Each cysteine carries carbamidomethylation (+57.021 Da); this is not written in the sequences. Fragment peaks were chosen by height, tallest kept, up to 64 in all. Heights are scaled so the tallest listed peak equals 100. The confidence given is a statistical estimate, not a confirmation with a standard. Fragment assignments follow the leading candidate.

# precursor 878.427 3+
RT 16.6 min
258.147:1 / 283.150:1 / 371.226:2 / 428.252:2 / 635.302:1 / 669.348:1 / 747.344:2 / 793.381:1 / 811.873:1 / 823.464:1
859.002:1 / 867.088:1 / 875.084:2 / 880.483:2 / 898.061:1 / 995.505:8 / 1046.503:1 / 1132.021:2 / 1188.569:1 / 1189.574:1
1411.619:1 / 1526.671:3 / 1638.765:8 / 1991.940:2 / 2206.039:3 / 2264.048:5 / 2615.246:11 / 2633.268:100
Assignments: 258.15 (b3+) | 371.23 (b4+) | 428.25 (b5+) | 823.46 (y7+) | 880.48 (y8+) | 995.51 (y9+) | 1046.50 (y19++) | 1132.02 (y22++) | 1188.57 (y23++) | 1411.62 (b15+) | 1638.77 (b17+) | 2206.04 (y21+) | 2633.27 (precursor+)
Likeliest peptide: GSLIGGGTGCHNSVNNLDGSTYVVVR (0.90)
Chemical formula: C109H177N35O39S | Bonds covered: 8 of 25 | Species: Akkermansia muciniphila | Precursor neutral mass: 2632.259 Da | Order taken from the database: G1-L3, T8-N15, N16-L17, S20-R26

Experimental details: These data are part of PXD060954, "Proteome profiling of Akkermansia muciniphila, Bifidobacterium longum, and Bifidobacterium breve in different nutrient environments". The sample analysed here came from Akkermansia muciniphila ATCC BAA-835. Recorded for this sample: strain: ATCC BAA-835; treatment: monoculture; medium: BHI base medium; material: cell pellet; time: 24 h. Proteins were cut into peptides with trypsin. Mass spectrometer: timsTOF Pro.